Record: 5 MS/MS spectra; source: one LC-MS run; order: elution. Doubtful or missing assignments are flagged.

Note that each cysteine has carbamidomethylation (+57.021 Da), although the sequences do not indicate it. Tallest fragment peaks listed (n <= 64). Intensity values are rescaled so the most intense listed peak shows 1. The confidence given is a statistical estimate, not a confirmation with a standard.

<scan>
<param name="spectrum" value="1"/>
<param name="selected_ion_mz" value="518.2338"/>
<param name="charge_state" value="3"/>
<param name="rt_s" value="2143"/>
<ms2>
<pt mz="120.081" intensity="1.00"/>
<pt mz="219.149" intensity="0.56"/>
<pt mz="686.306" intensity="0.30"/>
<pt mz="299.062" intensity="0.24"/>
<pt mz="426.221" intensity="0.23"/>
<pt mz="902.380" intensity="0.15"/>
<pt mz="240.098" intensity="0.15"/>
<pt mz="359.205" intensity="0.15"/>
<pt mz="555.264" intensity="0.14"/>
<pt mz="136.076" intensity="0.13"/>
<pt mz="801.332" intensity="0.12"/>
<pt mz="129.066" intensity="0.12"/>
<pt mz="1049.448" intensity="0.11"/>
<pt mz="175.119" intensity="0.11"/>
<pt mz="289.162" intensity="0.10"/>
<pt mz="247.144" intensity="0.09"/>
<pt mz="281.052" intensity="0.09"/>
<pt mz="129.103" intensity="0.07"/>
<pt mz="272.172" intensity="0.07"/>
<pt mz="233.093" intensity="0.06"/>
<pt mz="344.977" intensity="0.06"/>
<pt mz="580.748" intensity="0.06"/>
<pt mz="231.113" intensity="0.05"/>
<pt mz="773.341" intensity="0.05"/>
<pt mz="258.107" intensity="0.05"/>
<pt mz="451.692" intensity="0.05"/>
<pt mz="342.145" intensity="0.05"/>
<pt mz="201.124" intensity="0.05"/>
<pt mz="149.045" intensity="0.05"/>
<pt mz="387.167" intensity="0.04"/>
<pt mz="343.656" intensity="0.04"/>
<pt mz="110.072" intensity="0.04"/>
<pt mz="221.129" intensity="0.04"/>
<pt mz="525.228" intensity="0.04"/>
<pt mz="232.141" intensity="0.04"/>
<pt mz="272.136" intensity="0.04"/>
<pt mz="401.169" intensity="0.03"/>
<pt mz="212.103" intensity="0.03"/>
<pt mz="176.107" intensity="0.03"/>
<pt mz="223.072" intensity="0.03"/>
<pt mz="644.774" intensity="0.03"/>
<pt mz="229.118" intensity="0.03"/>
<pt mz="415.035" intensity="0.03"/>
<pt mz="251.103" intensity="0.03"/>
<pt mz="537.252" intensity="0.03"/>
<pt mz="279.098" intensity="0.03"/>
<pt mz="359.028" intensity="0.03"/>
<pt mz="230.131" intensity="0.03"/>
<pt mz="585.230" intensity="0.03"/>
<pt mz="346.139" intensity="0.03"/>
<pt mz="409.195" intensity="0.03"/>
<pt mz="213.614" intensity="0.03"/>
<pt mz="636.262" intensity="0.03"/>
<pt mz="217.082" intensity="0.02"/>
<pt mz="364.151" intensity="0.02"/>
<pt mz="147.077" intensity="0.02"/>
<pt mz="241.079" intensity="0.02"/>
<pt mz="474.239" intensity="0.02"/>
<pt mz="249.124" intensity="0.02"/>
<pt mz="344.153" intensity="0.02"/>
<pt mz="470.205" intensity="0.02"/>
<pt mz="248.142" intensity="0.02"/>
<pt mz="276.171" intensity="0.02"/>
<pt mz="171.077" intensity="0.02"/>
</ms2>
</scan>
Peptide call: FVQQ[+0.9840]FTDMEHNR (possible, 55%) or FVQ[+0.9840]QFTDMEHNR (possible, 45%)
Same sequence; the site is what is uncertain.
Ion assignments, taking the likeliest candidate:
120.081: imm F
219.149: a2
686.306: y5
426.221: y3
902.380: y7
555.264: y4
801.332: y6
1049.448: y8
175.119: y1
289.162: y2
247.144: b2
580.748: y9-H2O^2
231.113: internal FT-H2O
258.107: internal QQ[+0.9840]
451.692: y7^2
343.656: y5^2
110.072: imm H
221.129: internal FT-CO
525.228: y8^2
272.136: y2-NH3
401.169: y6^2
644.774: y10-H2O^2
537.252: y4-H2O
346.139: internal FTD-H2O
409.195: y3-NH3
213.614: y3^2
217.082: internal TD
364.151: internal FTD
249.124: internal FT

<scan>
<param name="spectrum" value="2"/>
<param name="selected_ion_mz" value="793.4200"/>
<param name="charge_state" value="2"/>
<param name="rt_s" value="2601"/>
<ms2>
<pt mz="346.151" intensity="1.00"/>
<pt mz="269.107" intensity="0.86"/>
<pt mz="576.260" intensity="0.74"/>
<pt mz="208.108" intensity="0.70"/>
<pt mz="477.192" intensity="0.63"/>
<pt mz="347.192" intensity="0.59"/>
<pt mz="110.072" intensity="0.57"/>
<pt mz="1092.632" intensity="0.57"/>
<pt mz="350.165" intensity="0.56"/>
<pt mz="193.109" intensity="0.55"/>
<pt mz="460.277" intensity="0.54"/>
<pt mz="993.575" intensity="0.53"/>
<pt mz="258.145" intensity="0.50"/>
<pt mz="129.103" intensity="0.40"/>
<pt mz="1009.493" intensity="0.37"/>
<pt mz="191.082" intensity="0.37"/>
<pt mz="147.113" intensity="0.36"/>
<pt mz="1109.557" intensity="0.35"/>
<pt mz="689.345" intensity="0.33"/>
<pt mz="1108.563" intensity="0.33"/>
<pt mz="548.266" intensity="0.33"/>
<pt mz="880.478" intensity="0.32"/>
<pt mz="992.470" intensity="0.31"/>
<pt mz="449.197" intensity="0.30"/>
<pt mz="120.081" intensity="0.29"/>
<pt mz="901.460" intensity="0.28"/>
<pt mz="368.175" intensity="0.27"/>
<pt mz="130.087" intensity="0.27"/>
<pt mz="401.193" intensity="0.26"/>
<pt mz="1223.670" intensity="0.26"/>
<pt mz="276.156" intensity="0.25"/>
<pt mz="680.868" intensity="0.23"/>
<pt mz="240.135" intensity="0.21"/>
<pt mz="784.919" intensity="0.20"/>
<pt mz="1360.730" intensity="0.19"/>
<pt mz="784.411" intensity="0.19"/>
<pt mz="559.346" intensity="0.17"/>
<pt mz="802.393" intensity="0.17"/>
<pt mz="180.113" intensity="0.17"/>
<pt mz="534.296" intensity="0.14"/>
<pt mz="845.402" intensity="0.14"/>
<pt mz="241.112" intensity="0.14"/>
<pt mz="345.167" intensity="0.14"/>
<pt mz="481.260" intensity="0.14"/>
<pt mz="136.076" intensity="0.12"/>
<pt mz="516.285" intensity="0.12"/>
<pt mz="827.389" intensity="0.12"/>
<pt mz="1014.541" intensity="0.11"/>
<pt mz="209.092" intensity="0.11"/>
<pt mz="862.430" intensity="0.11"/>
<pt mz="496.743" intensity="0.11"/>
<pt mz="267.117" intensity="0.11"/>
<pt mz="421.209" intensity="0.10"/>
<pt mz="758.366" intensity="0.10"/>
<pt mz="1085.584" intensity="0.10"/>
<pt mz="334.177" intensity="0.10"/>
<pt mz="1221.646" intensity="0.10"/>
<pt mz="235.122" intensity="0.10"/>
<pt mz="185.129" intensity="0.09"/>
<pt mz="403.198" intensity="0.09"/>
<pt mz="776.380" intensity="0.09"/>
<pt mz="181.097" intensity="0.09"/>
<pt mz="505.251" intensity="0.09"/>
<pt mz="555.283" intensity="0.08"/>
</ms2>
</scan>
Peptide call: QPHMVLSSFVLAEK (probable, 90%)
Share of listed intensity explained: 69%; Order not shown by the fragments: Q1-P2, V5-L6, S7-F9
Ion assignments:
346.151: b3-NH3
269.107: internal HM
576.260: b5-NH3
208.108: b2-H2O
477.192: b4-NH3
347.192: y3
110.072: imm H
1092.632: y10
460.277: y4
258.145: y2-H2O
129.103: y1-H2O
1009.493: b9-H2O
147.113: y1
1109.557: b10-H2O isotope
689.345: b6-NH3
1108.563: b10-H2O
880.478: y8
120.081: imm F
368.175: internal HMV
130.087: y1-NH3
1223.670: y11
276.156: y2
680.868: y12^2
784.919: p-NH3^2
1360.730: y12
559.346: y5
241.112: internal HM-CO
345.167: b3-H2O
481.260: internal HMVL
209.092: b2-NH3
862.430: b8-H2O
421.209: internal SSFV
334.177: internal SFV
1221.646: b11-H2O
185.129: internal LA
776.380: b7-NH3
505.251: b9-H2O^2

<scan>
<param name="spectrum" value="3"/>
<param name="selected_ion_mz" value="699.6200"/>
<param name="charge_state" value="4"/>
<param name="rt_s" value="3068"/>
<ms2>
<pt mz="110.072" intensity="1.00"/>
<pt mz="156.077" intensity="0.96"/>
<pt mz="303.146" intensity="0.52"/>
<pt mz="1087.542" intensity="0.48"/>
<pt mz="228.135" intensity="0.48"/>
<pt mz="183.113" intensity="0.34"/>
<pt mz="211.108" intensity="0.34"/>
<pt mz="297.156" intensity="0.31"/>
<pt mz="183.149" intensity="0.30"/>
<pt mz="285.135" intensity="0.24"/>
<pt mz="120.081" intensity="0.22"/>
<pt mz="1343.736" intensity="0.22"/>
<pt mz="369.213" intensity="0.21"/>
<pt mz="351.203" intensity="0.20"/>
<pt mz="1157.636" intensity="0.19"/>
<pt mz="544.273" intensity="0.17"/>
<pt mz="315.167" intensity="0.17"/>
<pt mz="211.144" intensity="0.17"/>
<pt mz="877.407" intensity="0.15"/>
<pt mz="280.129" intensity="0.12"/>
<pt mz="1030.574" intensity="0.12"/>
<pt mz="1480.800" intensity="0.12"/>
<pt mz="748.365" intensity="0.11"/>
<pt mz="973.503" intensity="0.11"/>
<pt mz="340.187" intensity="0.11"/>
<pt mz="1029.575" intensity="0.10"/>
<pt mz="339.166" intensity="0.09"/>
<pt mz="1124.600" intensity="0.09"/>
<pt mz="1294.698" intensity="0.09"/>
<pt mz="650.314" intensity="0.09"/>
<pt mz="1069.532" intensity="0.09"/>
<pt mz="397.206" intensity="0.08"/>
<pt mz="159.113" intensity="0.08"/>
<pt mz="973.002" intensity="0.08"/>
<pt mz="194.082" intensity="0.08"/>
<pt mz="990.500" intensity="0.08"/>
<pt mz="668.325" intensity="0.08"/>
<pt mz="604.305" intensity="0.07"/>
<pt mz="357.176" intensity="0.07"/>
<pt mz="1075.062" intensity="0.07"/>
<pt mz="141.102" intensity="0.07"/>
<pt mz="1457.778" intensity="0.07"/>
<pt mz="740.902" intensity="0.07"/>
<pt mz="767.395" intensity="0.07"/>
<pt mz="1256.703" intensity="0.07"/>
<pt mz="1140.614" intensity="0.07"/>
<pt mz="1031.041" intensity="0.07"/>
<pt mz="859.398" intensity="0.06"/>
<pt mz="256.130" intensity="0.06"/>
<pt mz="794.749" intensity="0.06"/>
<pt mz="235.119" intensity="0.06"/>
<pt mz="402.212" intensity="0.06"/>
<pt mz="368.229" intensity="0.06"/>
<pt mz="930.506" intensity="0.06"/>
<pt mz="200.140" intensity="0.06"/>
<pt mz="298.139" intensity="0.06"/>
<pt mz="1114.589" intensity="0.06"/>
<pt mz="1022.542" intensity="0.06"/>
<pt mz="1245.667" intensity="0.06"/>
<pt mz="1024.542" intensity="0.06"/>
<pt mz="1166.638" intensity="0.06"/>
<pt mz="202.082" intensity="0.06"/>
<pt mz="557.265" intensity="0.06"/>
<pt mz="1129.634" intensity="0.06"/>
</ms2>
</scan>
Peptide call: LNSVQSSERPLFLVHPIEGSTTVFH isolated at M+1 (probable, 90%)
Share of listed intensity explained: 64%; Order not shown by the fragments: L1-N2, V4-H15, G19-S20
Ion assignments:
110.072: imm H
156.077: y1
303.146: y2
1087.542: y10
228.135: b2
211.108: b2-NH3
297.156: b3-H2O
183.149: internal PL-CO
285.135: y2-H2O
120.081: imm F
544.273: y10^2
315.167: b3
211.144: internal PL
877.407: y8
748.365: y7
340.187: internal PIE
1069.532: y10-H2O
397.206: b4-NH3
990.500: y9
604.305: y5
1075.062: y19-NH3^2
859.398: y8-H2O
235.119: internal HP
402.212: y3
200.140: a2
298.139: b3-NH3
202.082: internal NS

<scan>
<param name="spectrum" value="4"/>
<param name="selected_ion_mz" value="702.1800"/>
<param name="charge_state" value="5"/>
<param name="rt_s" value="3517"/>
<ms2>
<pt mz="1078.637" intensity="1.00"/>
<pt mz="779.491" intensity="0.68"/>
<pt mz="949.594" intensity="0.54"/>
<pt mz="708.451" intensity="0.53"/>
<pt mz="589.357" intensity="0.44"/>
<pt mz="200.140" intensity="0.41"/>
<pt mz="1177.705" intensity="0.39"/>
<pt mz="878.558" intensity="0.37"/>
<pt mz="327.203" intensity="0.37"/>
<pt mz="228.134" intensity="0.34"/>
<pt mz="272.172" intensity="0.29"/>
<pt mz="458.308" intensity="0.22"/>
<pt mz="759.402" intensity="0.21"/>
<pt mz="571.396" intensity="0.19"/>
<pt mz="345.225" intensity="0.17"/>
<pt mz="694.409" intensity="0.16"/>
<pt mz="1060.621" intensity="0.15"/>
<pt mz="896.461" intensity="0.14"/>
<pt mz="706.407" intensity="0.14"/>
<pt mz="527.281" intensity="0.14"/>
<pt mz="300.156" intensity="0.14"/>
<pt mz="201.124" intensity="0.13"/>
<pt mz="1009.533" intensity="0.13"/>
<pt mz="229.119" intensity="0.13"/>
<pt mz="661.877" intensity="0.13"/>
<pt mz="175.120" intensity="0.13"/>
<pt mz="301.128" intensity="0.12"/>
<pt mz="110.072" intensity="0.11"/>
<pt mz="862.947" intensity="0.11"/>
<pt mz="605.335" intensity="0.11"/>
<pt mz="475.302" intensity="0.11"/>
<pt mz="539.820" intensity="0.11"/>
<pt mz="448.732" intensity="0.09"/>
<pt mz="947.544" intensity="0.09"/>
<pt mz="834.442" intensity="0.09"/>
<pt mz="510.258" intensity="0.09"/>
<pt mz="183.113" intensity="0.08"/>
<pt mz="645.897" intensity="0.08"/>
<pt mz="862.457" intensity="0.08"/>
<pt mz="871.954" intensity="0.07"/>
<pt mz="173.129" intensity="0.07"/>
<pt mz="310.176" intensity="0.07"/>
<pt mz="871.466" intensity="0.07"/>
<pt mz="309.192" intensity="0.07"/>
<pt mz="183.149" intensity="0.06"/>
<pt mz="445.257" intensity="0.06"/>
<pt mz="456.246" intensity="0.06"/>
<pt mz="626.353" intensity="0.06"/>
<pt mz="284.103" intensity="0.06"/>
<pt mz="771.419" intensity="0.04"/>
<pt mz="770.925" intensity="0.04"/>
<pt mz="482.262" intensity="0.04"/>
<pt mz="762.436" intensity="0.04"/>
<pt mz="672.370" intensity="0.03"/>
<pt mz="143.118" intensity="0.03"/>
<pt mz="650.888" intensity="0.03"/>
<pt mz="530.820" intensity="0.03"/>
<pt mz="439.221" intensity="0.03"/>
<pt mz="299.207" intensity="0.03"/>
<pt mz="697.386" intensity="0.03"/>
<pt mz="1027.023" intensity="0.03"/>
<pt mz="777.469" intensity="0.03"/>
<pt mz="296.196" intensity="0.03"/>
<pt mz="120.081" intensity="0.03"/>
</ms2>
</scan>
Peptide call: [+42.0106]-VHVIEGDHRTLLEGSGLESIISIIHSSLAEPR (probable, 90%)
Share of listed intensity explained: 14%; Order not shown by the fragments: V1-G16, L17-I20, S22-I24, S27-E30
Ion assignments:
272.172: y2
759.402: y7
896.461: y8
661.877: y12^2
175.120: y1
110.072: imm H
862.947: b16-H2O^2
605.335: y11^2
448.732: y8^2
871.954: b16^2
672.370: y6

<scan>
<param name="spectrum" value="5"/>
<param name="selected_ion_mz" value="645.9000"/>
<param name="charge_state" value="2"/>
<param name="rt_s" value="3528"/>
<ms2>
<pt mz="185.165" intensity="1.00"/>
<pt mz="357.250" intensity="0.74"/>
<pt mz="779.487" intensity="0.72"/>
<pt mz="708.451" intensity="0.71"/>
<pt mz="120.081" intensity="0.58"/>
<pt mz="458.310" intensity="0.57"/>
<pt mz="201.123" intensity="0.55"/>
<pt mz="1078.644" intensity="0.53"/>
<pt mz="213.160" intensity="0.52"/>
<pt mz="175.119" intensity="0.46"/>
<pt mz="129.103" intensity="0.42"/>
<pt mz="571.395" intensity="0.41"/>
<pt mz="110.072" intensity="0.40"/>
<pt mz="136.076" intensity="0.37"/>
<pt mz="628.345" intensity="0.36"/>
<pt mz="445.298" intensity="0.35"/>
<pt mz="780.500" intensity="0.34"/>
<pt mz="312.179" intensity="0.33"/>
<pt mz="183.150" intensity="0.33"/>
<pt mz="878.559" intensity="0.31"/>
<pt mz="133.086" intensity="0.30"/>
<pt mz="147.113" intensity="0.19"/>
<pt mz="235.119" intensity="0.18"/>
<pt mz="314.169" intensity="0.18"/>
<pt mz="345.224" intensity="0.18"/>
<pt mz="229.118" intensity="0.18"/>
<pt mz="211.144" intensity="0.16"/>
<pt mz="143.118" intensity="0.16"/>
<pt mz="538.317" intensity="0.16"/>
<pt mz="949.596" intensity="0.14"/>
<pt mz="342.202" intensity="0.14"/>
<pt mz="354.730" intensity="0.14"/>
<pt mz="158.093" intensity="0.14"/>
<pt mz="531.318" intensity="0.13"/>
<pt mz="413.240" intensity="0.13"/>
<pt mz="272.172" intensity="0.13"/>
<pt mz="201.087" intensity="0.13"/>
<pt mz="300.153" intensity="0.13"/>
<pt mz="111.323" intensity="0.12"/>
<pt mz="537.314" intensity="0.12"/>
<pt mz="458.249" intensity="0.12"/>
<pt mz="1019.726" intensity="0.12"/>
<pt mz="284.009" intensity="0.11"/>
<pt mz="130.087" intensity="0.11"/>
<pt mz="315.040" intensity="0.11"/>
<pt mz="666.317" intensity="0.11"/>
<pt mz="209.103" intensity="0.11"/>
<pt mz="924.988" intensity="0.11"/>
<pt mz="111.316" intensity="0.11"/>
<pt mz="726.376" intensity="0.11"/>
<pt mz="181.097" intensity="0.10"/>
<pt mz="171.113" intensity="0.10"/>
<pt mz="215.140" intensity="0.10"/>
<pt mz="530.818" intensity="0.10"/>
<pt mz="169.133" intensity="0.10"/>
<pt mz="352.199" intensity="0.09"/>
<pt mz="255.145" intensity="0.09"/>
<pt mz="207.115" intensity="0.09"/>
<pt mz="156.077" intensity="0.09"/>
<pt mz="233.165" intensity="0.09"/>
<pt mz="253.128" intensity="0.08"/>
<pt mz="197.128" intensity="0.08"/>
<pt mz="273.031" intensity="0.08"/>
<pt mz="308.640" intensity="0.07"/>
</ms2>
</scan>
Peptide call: LVEAVAHILGIR (confident, 99%)
Share of listed intensity explained: 51%; Order not shown by the fragments: L1-V2, G10-I11
Ion assignments:
185.165: a2
779.487: y7
708.451: y6
458.310: y4
201.123: internal VE-CO
1078.644: y10
213.160: b2
175.119: y1
571.395: y5
110.072: imm H
878.559: y8
345.224: y3
229.118: internal VE
143.118: internal AV-CO
949.596: y9
342.202: b3
354.730: y6^2
158.093: y1-NH3
413.240: b4
201.087: internal EA
300.153: internal VEA
209.103: internal AH
171.113: internal AV
530.818: y10-H2O^2

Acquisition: In terms of species, the sample is from Homo sapiens. Fragmented using HCD.